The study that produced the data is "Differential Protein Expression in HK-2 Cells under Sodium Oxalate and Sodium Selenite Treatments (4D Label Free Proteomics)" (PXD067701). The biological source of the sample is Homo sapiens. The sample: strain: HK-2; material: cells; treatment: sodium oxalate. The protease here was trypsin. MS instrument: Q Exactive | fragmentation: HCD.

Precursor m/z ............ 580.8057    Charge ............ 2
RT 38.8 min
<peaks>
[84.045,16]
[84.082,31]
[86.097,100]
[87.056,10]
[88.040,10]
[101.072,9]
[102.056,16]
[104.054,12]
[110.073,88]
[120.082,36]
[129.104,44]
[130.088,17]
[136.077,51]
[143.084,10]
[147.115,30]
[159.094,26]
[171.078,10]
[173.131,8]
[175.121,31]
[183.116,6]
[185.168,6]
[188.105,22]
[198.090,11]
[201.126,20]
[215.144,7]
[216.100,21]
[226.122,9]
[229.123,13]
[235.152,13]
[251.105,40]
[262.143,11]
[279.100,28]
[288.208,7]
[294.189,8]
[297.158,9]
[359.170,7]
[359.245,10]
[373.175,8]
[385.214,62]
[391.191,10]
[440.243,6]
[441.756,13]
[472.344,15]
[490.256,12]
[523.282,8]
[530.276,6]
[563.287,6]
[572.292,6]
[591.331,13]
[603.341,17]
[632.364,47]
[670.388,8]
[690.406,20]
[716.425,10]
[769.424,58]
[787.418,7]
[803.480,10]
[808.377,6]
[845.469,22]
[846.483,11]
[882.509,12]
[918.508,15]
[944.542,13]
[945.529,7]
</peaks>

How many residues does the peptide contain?
Residue count: 9.

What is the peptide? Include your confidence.
DYIHC(cam)LALR
Certainty: confident

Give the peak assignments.
86.097: imm. L/I; 88.040: a_1; 110.073: imm. H; 136.077: imm. Y; 175.121: y_1; 251.105: a_2; 279.100: b_2; 288.208: y_2; 359.245: y_3; 385.214: y_6²⁺; 441.756: y_7²⁺; 572.292: p-NH3²⁺; 632.364: y_5; 769.424: y_6; 882.509: y_7

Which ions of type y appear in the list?
y1, y2, y3, y5, y6 and y7.

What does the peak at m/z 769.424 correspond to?
The peak at m/z 769.424 is y_6: the last 6 residues (HCLALR), charge 1+.